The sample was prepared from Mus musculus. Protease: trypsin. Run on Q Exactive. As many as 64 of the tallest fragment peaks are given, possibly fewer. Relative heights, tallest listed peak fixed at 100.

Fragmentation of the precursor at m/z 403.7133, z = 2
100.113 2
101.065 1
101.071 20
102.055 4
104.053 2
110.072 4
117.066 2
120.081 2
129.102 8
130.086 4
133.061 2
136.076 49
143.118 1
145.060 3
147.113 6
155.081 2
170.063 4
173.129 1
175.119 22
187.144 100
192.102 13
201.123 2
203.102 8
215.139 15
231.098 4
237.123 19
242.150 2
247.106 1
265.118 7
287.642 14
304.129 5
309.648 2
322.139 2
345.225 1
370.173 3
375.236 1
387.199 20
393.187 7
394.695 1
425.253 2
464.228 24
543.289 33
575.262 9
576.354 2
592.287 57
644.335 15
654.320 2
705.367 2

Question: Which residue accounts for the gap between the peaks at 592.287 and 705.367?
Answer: Spacing 113.080 -> leucine or isoleucine (L/I), residue mass 113.084.

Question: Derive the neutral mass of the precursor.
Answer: The expression (m/z − 1.00728) × 2 evaluates to 805.412 Da.

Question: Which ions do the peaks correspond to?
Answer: y1 = 175.119, y3 = 393.187, y4 = 464.228, y5 = 592.287, y6 = 705.367, b2 = 215.139, y5-NH3 = 575.262, y5-H2O++ = 287.642, a2 = 187.144, internal LQ = 242.150, Q immonium = 101.071, M immonium = 104.053

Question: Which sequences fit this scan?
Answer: TLQASMR - 0.98

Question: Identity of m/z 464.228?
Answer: The annotation at m/z 464.228 is y4, which stands for the last 4 residues (ASMR), charge 1+.

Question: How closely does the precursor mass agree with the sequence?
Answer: The deviation from the calculated m/z of 403.7131 is +0.5 ppm.

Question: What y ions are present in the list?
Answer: y1, y3, y4, y5 and y6.